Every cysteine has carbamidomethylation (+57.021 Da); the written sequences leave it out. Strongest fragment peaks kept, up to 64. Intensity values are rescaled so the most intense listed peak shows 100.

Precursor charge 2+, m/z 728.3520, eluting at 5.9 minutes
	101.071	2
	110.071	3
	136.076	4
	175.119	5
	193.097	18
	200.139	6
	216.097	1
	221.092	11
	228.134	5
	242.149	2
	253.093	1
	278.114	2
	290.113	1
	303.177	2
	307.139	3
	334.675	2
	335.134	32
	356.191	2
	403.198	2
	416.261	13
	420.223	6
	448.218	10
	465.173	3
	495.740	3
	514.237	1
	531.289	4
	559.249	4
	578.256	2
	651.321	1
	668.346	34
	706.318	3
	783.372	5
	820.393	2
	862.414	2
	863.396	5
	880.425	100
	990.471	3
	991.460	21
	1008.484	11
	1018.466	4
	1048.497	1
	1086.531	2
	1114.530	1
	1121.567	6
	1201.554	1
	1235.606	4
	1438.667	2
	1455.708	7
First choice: GYNLQPDHDIQR
Estimated probability: 0.99
Also possible: nothing close
Molecular formula: C62H94N20O21
Precursor mass error: -0.5 ppm
Precursor neutral mass: 1454.689 Da
Peak assignments: 175.119 y1; 303.177 y2; 416.261 y3; 531.289 y4; 668.346 y5; 783.372 y6; 880.425 y7; 1008.484 y8; 1121.567 y9; 1235.606 y10; 221.092 b2; 335.134 b3; 448.218 b4; 651.321 y5-NH3; 862.414 y7-H2O; 863.396 y7-NH3; 990.471 y8-H2O; 991.460 y8-NH3; 495.740 y8-H2O(2+); 559.249 b5-NH3; 193.097 a2; 307.139 a3; 420.223 a4; 200.139 int. NL-CO; 228.134 int. NL; 242.149 int. LQ; 253.093 int. DH; 278.114 int. YN; 356.191 int. NLQ; 465.173 int. PDHD; 578.256 int. PDHDI; 706.318 int. PDHDIQ; 101.071 imm(Q); 110.071 imm(H); 136.076 imm(Y)

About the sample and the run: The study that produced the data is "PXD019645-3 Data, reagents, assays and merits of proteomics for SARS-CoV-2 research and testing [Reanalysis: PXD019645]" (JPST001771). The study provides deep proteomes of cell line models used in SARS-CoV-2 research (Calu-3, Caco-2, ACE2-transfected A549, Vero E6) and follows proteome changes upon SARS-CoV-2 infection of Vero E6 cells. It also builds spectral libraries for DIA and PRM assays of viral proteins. Recorded for this sample: material: cells. Digestion of the proteins employed trypsin. Instrument = Orbitrap Fusion Lumos.